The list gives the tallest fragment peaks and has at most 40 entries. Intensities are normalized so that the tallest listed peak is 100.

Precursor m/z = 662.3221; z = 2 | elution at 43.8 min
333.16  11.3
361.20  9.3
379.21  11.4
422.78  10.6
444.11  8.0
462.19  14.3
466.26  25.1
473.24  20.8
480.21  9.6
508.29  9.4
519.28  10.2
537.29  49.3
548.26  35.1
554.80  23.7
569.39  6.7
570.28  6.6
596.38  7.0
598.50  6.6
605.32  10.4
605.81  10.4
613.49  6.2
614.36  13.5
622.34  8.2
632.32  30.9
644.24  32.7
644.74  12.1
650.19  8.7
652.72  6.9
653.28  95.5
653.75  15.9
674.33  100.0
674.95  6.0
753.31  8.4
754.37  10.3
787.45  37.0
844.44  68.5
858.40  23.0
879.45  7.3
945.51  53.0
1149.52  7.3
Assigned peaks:
b(4)-H2O or y(3)-H2O 361.20
b(4) or y(3) 379.21
y(8) 2+ 422.78
b(5)-H2O 462.19
y(4) 466.26
y(9) 2+ or b(10) 2+ 473.24
b(5) 480.21
b(6)-H2O or y(5)-H2O 519.28
y(5) or b(6) 537.29
y(10) 2+ 554.80
y(11)-H2O 2+ 596.38
y(11) 2+ 605.32
a(7) 622.34
b(7)-H2O 632.32
b(7) 650.19
p-H2O 2+ 653.28
y(6) 674.33
y(7) 787.45
y(8) 844.44
b(9) 858.40
y(9) 945.51
b(12) 1149.52
Leading candidate: GGTYTGIHASGFR
Certainty: confident, 99%
Calculated monoisotopic mass: 1322.6367 Da | Precursor mass error: -5.4 ppm | Intensity explained: 75% | Bond coverage: 8 of 12 | Protein's organism: Prymnesium parvum

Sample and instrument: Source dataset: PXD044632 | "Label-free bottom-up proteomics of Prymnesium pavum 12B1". organism=Prymnesium parvum. Sample conditions: strain: 12B1; material: lyophilized cell pellet; extract: tryptic peptides (urea/SDS lysate). The protease here was trypsin. The instrument in this experiment was Orbitrap Fusion; ions were fragmented by CID. The fragment scans are low resolution (about ±0.5 m/z).